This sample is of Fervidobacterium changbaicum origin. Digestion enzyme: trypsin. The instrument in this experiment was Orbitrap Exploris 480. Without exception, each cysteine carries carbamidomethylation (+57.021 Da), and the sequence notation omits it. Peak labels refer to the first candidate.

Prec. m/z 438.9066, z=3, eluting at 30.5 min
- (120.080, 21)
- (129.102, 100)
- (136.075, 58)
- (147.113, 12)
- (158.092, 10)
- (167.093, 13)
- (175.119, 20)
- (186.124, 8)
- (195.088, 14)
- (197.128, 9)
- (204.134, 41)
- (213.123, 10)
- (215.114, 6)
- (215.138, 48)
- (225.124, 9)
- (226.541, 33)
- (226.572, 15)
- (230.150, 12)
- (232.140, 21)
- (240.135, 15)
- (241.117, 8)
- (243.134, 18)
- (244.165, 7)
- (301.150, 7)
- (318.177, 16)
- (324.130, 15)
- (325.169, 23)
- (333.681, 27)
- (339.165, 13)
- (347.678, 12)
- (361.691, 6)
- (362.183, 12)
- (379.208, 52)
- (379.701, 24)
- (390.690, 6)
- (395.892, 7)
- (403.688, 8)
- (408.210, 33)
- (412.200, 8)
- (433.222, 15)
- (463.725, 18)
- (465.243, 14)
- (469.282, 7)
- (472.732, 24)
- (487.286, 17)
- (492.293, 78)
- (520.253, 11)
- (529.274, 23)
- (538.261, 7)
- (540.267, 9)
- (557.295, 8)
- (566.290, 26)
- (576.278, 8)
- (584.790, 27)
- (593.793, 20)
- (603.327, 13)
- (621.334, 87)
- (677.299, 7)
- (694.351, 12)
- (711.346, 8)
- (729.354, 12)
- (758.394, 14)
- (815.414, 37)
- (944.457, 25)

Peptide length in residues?
Residue count: 12.

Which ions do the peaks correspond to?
[(147.113, "y1 +K"), (204.134, "y2 +G"), (318.177, "y3 +N"), (465.243, "y4 +F"), (566.290, "y5 +T"), (729.354, "y6 +Y"), (230.150, "b2 +TK"), (487.286, "b5 +GTV"), (129.102, "y1-H2O"), (186.124, "y2-H2O"), (301.150, "y3-NH3"), (711.346, "y6-H2O"), (213.123, "b2-NH3"), (120.080, "imm(F)"), (136.075, "imm(Y)")]

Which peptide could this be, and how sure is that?
1. TKGTVVYTFNGK (confidence 99%)
Probably mixed in: KELEGHELFGR, 3+, precursor 438.90. Ions: y1 175.119, y2 232.140, y3 379.208, y4 492.293, b5 557.295, y5 621.334, b6 694.351, y6 758.394, y7 815.414, y8 944.457